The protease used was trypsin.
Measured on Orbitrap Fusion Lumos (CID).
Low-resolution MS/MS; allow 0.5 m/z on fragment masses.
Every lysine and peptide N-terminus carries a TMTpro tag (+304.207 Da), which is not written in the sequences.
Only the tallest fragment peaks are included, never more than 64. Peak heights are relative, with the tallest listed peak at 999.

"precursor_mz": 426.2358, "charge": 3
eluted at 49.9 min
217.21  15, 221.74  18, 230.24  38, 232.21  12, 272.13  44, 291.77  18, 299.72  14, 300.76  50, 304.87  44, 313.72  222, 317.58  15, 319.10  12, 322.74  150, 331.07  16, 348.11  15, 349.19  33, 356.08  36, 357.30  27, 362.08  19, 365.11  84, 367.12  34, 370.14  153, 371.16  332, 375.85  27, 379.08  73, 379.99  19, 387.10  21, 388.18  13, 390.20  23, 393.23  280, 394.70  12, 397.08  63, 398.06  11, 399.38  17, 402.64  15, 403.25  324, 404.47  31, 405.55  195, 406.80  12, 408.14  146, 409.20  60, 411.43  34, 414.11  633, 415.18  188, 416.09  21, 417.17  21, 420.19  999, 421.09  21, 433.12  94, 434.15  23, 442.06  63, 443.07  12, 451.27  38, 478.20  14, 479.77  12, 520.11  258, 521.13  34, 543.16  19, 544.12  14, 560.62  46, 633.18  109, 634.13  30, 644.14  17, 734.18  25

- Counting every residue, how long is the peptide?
  Number of residues: 10.

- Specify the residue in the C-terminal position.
  It is arginine (R).

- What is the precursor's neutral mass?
  A neutral mass of 1275.686 Da follows from (m/z − 1.00728) × 3.

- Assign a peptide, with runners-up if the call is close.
  HTTISGGGSR
Match confidence: near certain, 98%

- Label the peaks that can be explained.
  p-H2O^3+ = 420.19, a1 = 414.11, y6 = 520.11, b3-H2O^2+ = 313.72, b3^2+ = 322.74, y7 = 633.18, y5 = 433.12, b1 = 442.06, b6^2+ = 451.27, y6 M+1 = 521.13, y7 M+1 = 634.13, y8 = 734.18, y5 M+1 = 434.15, b1 M+1 = 443.07